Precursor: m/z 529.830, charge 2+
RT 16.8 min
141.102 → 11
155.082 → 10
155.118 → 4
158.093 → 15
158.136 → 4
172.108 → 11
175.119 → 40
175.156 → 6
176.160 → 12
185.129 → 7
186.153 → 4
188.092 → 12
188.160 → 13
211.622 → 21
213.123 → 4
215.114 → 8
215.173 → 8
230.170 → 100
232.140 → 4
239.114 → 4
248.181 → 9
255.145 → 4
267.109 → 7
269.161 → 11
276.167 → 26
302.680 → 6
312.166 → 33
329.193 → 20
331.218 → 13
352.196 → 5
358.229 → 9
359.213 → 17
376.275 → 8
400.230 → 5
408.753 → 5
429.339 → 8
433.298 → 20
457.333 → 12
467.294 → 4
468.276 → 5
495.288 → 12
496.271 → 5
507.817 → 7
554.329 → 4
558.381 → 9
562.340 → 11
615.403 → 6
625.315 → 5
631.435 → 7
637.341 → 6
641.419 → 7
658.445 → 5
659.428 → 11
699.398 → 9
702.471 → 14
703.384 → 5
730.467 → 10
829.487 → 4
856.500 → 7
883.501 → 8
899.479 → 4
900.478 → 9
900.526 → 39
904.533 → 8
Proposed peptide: [+229.1629]-KVTTAPGR
How sure: tentative
Alternative assignments: K[+229.1629]VTTAPGR (speculative)
Ions assigned for the first candidate:
141.102 → 11 ?
155.082 → 10 ?
155.118 → 4 ?
158.093 → 15 y1-NH3
158.136 → 4 ?
172.108 → 11 ?
175.119 → 40 y1
175.156 → 6 ?
176.160 → 12 ?
185.129 → 7 ?
186.153 → 4 ?
188.092 → 12 ?
188.160 → 13 ?
211.622 → 21 ?
213.123 → 4 ?
215.114 → 8 y2-NH3
215.173 → 8 ?
230.170 → 100 whole tag
232.140 → 4 y2
239.114 → 4 ?
248.181 → 9 ?
255.145 → 4 ?
267.109 → 7 ?
269.161 → 11 ?
276.167 → 26 ?
302.680 → 6 ?
312.166 → 33 y3-NH3
329.193 → 20 y3
331.218 → 13 ?
352.196 → 5 ?
358.229 → 9 ?
359.213 → 17 ?
376.275 → 8 ?
400.230 → 5 y4
408.753 → 5 ?
429.339 → 8 a2
433.298 → 20 ?
457.333 → 12 b2
467.294 → 4 ?
468.276 → 5 ?
495.288 → 12 ?
496.271 → 5 ?
507.817 → 7 ?
554.329 → 4 ?
558.381 → 9 b3
562.340 → 11 ?
615.403 → 6 ?
625.315 → 5 ?
631.435 → 7 a4
637.341 → 6 ?
641.419 → 7 b4-H2O
658.445 → 5 ?
659.428 → 11 b4
699.398 → 9 ?
702.471 → 14 a5
703.384 → 5 ?
730.467 → 10 b5
829.487 → 4 ?
856.500 → 7 ?
883.501 → 8 ?
899.479 → 4 ?
900.478 → 9 ?
900.526 → 39 ?
904.533 → 8 ?

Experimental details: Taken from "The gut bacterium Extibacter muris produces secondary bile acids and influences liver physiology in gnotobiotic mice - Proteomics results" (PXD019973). Organism(s): Mus musculus. Sample details: material: liver. The protease here was trypsin. The instrument was Q Exactive HF.